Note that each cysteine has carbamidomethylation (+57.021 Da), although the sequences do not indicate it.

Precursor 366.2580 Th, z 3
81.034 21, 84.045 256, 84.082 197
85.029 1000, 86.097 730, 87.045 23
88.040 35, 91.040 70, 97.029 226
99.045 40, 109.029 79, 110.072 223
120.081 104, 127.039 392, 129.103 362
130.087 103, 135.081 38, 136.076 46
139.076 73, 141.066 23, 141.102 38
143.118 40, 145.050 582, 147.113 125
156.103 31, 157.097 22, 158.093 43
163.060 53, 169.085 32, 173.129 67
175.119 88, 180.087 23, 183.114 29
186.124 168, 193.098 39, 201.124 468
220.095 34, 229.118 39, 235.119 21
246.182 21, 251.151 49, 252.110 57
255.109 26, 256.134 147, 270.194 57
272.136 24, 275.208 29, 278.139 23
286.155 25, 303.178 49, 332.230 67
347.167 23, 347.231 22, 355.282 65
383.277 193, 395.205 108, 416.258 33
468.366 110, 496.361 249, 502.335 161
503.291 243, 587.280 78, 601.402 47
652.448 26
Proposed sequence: RIILVGLGKK [0.99]
PTMs: none
Theoretical neutral mass: 1095.7492 Da
Explained intensity: 32%
Taxon: Nitrospira moscoviensis
Measured neutral mass: 1095.752 Da
Order taken from the database: R1-I2
Peak labels:
- 84.082: Imm-K-NH3
- 86.097: Imm-L/I
- 129.103: y_1-H2O
- 130.087: y_1-NH3
- 147.113: y_1
- 270.194: b_2
- 275.208: y_2
- 332.230: y_3
- 355.282: a_3
- 383.277: b_3
- 468.366: a_4
- 496.361: b_4
- 502.335: y_5
- 601.402: y_6
- 652.448: b_6

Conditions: The sample is from Nitrospira moscoviensis. Sample details: strain: M-1; genome: NZ_CP011801.1; material: cells; medium: NOB mineral salts medium with nitrite; setting: membrane bioreactor, steady state; extract: membrane protein fraction (DDM solubilised). Peptides were produced with trypsin as the protease. Mass spectrometer used: Q Exactive.